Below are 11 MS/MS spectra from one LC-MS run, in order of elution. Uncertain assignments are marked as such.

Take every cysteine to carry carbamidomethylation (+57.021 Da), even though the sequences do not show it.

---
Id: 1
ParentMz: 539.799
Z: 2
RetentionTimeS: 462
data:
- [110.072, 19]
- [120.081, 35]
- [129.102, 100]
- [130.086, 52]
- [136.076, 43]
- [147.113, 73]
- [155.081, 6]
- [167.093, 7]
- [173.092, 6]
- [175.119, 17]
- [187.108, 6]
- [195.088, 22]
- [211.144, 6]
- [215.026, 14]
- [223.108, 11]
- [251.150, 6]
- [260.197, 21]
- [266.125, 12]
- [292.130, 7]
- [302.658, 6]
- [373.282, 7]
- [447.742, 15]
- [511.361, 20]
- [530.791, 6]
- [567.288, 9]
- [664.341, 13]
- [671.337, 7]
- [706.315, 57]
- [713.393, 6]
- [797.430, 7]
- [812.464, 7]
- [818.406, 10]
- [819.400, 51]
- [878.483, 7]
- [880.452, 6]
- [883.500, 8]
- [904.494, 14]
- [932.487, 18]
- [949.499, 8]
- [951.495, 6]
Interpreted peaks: 147.113 (y1), 260.197 (y2), 949.499 (y8), 671.337 (b6), 818.406 (b7), 129.102 (y1-H2O), 130.086 (y1-NH3), 530.791 (precursor-NH3(2+)), 120.081 (F immonium)
Proposed peptides:
1) KANDEIFIK picked at isotope +1 0.90
Calculated mass: 1076.5866 Da
Intensity explained: 42%
Backbone bonds with an ion: 4 of 8
Protein's organism: Brachypodium distachyon

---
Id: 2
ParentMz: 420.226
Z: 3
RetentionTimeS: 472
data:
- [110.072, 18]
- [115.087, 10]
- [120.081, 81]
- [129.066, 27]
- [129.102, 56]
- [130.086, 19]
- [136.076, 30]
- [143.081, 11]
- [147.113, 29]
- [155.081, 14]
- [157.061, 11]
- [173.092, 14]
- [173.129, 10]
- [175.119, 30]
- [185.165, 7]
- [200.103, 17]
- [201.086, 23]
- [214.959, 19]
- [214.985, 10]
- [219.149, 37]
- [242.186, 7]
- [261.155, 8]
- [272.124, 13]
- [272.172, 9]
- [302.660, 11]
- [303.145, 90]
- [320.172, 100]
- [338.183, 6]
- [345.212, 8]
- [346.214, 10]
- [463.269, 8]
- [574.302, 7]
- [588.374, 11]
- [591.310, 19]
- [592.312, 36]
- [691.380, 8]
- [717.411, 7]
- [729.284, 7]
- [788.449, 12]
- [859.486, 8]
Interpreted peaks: 147.113 (y1), 588.374 (y5), 717.411 (y6), 788.449 (y7), 859.486 (y8), 129.066 (b2), 200.103 (b3), 129.102 (y1-H2O), 130.086 (y1-NH3)
Proposed peptides:
1) AGAAEAAEAELKK 0.99
Calculated mass: 1257.6565 Da
Intensity explained: 22%
Backbone bonds with an ion: 7 of 12
Protein's organism: Brachypodium distachyon

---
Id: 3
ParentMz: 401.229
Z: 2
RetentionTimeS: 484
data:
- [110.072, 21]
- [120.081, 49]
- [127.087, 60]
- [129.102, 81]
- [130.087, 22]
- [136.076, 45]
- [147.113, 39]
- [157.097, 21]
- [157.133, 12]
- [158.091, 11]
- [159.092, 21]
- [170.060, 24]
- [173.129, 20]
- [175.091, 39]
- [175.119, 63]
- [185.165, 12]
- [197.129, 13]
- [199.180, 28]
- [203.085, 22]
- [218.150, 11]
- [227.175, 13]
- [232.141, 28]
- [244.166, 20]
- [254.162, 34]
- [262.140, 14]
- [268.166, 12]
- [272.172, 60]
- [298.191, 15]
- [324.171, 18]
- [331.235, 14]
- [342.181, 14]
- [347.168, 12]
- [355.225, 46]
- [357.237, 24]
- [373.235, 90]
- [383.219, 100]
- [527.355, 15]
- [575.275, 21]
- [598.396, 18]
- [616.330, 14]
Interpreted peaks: 175.119 (y1), 232.141 (y2), 347.168 (y3), 575.275 (y5), 227.175 (b2), 158.091 (y1-NH3), 199.180 (a2)
Proposed peptides:
1) ILVEN(+0.98)GR 0.50
2) another sequence or form 0.50

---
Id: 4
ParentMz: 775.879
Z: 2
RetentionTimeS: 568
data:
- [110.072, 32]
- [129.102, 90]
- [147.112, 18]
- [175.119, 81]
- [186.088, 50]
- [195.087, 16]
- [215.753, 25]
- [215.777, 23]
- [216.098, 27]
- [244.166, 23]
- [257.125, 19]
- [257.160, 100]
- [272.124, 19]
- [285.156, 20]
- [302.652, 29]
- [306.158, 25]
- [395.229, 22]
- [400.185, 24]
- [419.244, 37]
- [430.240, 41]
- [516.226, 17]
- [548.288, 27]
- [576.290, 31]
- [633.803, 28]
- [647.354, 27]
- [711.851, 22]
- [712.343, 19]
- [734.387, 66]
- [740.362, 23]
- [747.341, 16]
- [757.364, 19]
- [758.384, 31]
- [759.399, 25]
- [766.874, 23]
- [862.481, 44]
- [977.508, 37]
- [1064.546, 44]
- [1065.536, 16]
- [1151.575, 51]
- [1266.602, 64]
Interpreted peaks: 175.119 (y1), 306.158 (y2), 419.244 (y3), 548.288 (y4), 647.354 (y5), 734.387 (y6), 862.481 (y7), 977.508 (y8), 1064.546 (y9), 1151.575 (y10), 576.290 (y10(2+)), 1266.602 (y11), 633.803 (y11(2+)), 711.851 (y13(2+)), 740.362 (y14(2+)), 186.088 (b3), 285.156 (b4), 400.185 (b5), 257.160 (a4), 766.874 (precursor-H2O(2+)), 272.124 (internal-GVD)
Proposed peptides:
1) AGGVDSSDKSVEIMR 0.99
Calculated mass: 1549.7406 Da
Intensity explained: 62%
Backbone bonds with an ion: 14 of 14
Protein's organism: Brachypodium distachyon

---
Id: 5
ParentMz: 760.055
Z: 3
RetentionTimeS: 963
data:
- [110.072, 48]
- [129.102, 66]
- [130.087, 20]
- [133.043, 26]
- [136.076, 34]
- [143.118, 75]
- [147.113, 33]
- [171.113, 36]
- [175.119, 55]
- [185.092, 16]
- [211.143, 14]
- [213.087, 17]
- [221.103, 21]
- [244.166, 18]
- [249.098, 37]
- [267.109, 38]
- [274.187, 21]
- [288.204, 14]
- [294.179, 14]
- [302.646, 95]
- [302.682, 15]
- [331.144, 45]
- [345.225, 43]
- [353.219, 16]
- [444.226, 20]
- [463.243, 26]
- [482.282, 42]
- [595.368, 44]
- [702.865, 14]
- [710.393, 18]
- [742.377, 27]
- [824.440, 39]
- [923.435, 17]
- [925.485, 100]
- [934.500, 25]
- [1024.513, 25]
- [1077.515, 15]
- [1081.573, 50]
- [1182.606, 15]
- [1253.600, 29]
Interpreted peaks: 175.119 (y1), 274.187 (y2), 345.225 (y3), 482.282 (y4), 595.368 (y5), 710.393 (y6), 824.440 (y7), 925.485 (y8), 463.243 (y8(2+)), 1081.573 (y10), 1182.606 (y11), 742.377 (y14(2+)), 171.113 (b2), 331.144 (b3), 444.226 (b4), 923.435 (b8), 1253.600 (b12), 1077.515 (b10-H2O), 143.118 (a2), 110.072 (H immonium), 133.043 (C(cam) immonium)
Proposed peptides:
1) AVCIVHNETATGVTNDLHAVR picked at isotope +1 0.99
Calculated mass: 2276.1332 Da
Intensity explained: 60%
Backbone bonds with an ion: 16 of 20
Protein's organism: Brachypodium distachyon

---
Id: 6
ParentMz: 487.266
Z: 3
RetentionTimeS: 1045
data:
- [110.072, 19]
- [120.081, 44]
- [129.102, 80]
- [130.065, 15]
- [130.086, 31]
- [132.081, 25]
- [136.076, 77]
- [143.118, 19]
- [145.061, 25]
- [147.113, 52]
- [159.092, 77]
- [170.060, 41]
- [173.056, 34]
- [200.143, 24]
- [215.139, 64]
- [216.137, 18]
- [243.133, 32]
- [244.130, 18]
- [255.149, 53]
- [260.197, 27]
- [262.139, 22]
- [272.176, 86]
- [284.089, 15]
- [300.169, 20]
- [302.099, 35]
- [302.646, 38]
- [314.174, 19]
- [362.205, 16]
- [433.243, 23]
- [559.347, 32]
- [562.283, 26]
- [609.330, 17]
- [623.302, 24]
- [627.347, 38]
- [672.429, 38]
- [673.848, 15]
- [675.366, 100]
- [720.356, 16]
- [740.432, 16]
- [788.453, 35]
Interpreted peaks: 147.113 (y1), 262.139 (y2), 623.302 (y5), 720.356 (y6), 609.330 (y10(2+)), 673.848 (y11(2+)), 243.133 (b2), 627.347 (b5), 314.174 (b5(2+)), 740.432 (b6), 129.102 (y1-H2O), 130.086 (y1-NH3), 244.130 (y2-H2O), 362.205 (b6-NH3(2+)), 215.139 (a2), 136.076 (Y immonium)
Proposed peptides:
1) LEDLRIPPTYS(+27.99)K 0.90
Calculated mass: 1458.7718 Da
Intensity explained: 38%
Backbone bonds with an ion: 7 of 11

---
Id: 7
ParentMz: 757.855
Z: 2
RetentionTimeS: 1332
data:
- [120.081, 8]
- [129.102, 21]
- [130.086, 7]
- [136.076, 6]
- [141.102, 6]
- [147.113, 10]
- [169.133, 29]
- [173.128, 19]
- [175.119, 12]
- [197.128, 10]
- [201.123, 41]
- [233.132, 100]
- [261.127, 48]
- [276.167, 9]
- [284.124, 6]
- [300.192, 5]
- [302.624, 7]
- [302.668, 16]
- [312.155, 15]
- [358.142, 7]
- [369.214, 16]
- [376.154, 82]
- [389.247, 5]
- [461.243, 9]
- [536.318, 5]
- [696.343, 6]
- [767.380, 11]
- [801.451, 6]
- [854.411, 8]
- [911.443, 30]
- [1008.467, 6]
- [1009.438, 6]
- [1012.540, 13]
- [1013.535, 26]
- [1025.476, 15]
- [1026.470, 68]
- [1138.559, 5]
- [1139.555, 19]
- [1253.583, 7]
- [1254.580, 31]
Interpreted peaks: 175.119 (y1), 276.167 (y2), 389.247 (y3), 536.318 (y4), 696.343 (y5), 767.380 (y6), 854.411 (y7), 911.443 (y8), 1026.470 (y9), 1139.555 (y10), 1254.580 (y11), 261.127 (b2), 376.154 (b3), 1008.467 (y9-H2O), 1009.438 (y9-NH3), 197.128 (b2-CH4SO), 312.155 (b3-CH4SO), 358.142 (b3-H2O), 233.132 (a2), 120.081 (F immonium)
Proposed peptides:
1) M(+15.99)IDIN(+0.98)GSACFLTR 0.99
Calculated mass: 1513.6905 Da
Intensity explained: 64%
Backbone bonds with an ion: 11 of 12
Protein's organism: Brachypodium distachyon

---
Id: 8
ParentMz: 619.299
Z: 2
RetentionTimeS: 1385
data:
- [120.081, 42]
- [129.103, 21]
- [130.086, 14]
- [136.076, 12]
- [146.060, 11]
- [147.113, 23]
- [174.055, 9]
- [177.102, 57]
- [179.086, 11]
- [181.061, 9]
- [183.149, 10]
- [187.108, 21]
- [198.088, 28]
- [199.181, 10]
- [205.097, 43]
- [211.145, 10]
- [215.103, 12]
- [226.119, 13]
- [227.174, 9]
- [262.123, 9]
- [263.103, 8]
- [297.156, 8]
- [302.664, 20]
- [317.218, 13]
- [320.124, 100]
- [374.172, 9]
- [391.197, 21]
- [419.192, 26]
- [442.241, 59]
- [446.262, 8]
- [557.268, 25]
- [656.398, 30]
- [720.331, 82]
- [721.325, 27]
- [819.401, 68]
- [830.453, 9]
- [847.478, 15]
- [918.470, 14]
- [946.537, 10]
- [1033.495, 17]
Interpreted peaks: 442.241 (y4), 557.268 (y5), 720.331 (y6), 819.401 (y7), 918.470 (y8), 1033.495 (y9), 205.097 (b2), 320.124 (b3), 419.192 (b4), 177.102 (a2), 391.197 (a4), 187.108 (internal-DV-CO), 215.103 (internal-DV), 263.103 (internal-FD), 120.081 (F immonium), 136.076 (Y immonium)
Proposed peptides:
1) GFDVVYDIN(-17.03)GR 0.65
2) another sequence or form 0.35

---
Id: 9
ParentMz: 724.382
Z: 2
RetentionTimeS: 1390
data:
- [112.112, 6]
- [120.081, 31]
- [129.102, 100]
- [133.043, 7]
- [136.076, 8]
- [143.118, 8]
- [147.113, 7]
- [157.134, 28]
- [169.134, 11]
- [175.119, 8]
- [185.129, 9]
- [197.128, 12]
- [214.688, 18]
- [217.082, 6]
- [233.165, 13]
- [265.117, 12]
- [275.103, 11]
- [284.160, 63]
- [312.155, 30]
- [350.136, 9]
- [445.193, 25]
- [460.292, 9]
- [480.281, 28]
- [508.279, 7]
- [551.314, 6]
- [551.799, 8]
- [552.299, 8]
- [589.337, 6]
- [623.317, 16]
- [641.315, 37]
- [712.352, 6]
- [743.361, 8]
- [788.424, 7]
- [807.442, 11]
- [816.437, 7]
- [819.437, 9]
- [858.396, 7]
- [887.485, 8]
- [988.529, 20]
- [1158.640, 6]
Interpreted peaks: 445.193 (y4), 641.315 (y6), 712.352 (y7), 185.129 (b2), 460.292 (b4), 589.337 (b5), 807.442 (b7), 312.155 (y3-H2O), 623.317 (y11-H2O(2+)), 157.134 (a2), 120.081 (F immonium)
Proposed peptides:
1) AIKFEFAPVDTID(-18.01) 0.50
2) AIKFEFAPVDT(-18.01)ID 0.25
3) AIKFEFAPVD(-18.01)TID 0.10
Localization is not certain.

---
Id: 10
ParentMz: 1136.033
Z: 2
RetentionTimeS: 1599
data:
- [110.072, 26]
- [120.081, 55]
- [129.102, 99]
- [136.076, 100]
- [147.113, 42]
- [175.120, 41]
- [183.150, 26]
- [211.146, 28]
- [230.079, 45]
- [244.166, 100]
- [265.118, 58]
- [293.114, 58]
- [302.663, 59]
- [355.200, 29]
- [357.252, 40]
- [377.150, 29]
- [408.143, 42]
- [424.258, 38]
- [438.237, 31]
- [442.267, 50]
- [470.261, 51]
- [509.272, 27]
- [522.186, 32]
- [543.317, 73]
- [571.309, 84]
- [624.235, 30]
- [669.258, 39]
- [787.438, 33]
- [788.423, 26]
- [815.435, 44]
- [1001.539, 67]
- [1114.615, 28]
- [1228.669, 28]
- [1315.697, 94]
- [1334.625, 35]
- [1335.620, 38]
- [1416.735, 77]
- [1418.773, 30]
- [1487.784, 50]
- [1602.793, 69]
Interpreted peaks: 147.113 (y1), 244.166 (y2), 442.267 (y4), 571.309 (y5), 815.435 (y7), 1001.539 (y9), 1114.615 (y10), 1228.669 (y11), 1315.697 (y12), 1416.735 (y13), 1487.784 (y14), 1602.793 (y15), 293.114 (b2), 408.143 (b3), 522.186 (b4), 669.258 (b5), 129.102 (y1-H2O), 424.258 (y4-H2O), 265.118 (a2), 230.079 (internal-DN), 120.081 (F immonium), 136.076 (Y immonium)
Proposed peptides:
1) YEDNFDATSNLSVMIT(+27.99)PTPK 0.40
2) YEDNFDATSNLSVMITPT(+27.99)PK 0.30
3) YEDNFDATSNLS(+27.99)VMITPTPK 0.20
Localization is not certain.
Protein's organism: Brachypodium distachyon

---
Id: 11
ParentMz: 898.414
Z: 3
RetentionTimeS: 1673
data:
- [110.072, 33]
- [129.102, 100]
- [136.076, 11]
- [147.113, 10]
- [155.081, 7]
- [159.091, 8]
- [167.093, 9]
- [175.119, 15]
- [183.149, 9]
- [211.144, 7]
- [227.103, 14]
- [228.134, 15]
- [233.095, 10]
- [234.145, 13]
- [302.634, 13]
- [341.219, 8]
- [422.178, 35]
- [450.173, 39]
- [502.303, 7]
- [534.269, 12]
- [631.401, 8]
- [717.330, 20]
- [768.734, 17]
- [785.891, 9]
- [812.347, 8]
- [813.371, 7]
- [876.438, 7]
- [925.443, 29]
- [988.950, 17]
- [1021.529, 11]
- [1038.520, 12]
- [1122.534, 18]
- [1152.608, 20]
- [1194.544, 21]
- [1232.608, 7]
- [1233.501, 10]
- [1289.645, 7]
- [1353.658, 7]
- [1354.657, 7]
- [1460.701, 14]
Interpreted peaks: 175.119 (y1), 534.269 (y4), 925.443 (y7), 1038.520 (y8), 1232.608 (y10), 1460.701 (y12), 988.950 (y17(2+)), 1122.534 (y20(2+)), 450.173 (b5), 717.330 (b8), 1233.501 (b13), 1194.544 (b23(2+)), 422.178 (a5), 155.081 (internal-PG), 183.149 (internal-LP-CO), 211.144 (internal-LP), 110.072 (H immonium), 136.076 (Y immonium)
Proposed peptides:
1) AN(-17.03)SGHPGLPMGCAPMGHILYDEVMR 0.35
2) another sequence or form 0.65

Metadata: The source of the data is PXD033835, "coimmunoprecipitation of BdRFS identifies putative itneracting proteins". The analysed material came from Brachypodium distachyon. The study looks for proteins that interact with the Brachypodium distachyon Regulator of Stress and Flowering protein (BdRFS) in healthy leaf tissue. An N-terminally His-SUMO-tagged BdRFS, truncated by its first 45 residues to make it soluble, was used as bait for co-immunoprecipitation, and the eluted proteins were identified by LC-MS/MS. Recorded for this sample: material: leaf; health: healthy; extract: co-immunoprecipitation eluate, in-gel trypsin digest. The sample was digested using trypsin. The fragmentation method was HCD, and the measurements were made on Q Exactive HF.